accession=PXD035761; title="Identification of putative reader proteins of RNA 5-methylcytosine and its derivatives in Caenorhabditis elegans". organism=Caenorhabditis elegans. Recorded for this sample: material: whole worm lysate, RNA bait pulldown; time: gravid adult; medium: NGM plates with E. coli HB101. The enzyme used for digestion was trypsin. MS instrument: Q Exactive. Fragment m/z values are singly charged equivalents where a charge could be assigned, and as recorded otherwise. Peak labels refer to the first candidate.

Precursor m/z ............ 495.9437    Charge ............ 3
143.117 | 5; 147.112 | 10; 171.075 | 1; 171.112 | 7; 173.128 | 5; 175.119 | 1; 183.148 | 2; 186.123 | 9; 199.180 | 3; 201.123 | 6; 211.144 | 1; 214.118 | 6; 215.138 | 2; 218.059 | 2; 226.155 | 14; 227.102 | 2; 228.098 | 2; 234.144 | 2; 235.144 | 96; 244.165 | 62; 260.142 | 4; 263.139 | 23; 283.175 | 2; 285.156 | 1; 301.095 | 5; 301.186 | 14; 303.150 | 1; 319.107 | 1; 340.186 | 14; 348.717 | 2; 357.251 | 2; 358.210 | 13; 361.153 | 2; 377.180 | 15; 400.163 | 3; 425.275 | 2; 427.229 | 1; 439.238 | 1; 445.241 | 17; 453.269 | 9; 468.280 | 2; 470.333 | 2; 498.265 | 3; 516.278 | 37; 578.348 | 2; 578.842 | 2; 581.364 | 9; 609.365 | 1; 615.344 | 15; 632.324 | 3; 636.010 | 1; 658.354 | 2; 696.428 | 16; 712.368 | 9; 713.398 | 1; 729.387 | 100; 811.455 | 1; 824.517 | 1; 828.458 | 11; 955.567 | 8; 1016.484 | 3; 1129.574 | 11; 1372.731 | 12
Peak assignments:
143.117 a2
147.112 y1
171.112 b2
226.155 y2-H2O
244.165 y2
301.095 internal GC[Carbamidomethyl]T-H2O
303.150 a3
319.107 internal GC[Carbamidomethyl]T
340.186 internal PEL
348.717 y6++
357.251 y3
361.153 internal C[Carbamidomethyl]TV
439.238 y11+++
453.269 internal PELI
468.280 internal KPEL
470.333 y4
578.348 y10++
581.364 y5-H2O
658.354 y11++
696.428 y6
824.517 y7
955.567 y8
1016.484 b9
1129.574 b10
1372.731 y12
Assignment: LGC[Carbamidomethyl]TVMKPELIPK (almost certain, 99%)
Error: -0.1 ppm; Share of listed intensity explained: 33%; Cleavages seen: 10 of 12; Protein match: RRM domain-containing protein (nifk-1, Q22135); Protein positions: 103-115; Order taken from the database: T4-V5, P8-E9